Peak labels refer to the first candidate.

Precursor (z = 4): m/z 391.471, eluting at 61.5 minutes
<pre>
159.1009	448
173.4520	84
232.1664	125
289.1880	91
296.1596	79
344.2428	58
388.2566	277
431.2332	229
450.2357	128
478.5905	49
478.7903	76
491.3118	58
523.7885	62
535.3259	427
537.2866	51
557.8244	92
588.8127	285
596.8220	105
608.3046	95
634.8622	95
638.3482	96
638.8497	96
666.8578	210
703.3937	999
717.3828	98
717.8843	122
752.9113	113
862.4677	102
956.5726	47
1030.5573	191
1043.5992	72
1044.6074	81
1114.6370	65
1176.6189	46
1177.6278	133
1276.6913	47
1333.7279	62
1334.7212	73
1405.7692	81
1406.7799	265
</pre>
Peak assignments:
- 159.1009: z1 +R
- 296.1596: z2 +H
- 450.2357: z4 +GP
- 608.3046: z6 +SA
- 431.2332: z8^2+ +RP
- 1176.6189: z11 +FAP
- 588.8127: z11^2+
- 638.3482: z12^2+ +V
- 666.8578: z13^2+ +G
- 717.3828: z14^2+ +T
- 478.5905: z14^3+
- 232.1664: c2 +LT
- 289.1880: c3 +G
- 388.2566: c4 +V
- 535.3259: c5 +F
- 956.5726: c9
- 478.7903: c9^2+
- 1043.5992: c10 +S
- 1114.6370: c11 +A
- 557.8244: c11^2+
- 634.8622: c13^2+ +GP
- 1405.7692: c14 +H
- 703.3937: c14^2+
- 862.4677: z8+1
- 1030.5573: z10+1
- 1177.6278: z11+1
- 1276.6913: z12+1
- 638.8497: z12^2+ M+1
- 717.8843: z14^2+ M+1
- 1044.6074: c10 M+1
Leading candidate: LTGVFAPRPSAGPHR [almost certain]
Formula: C70H111N23O18; Cleavages seen: 11 of 14; Protein: 40S ribosomal protein S4 (Rps4l, Q3V1Z5); Location: 23-37; Organism: Mus musculus; Measured neutral mass: 1561.855 Da; Order not fixed by the main ion series: A6-P7, R8-P9, G12-P13

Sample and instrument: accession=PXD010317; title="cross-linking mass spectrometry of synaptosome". Biological source: Mus musculus. Conditions of this sample: run type: fraction series; strain: C57BL/6; material: cerebellum; extract: synaptosome fraction; treatment: DSSO cross-linking; fraction: SCX fraction 19. Enzyme: trypsin. Setup: LTQ Orbitrap Elite, ETD.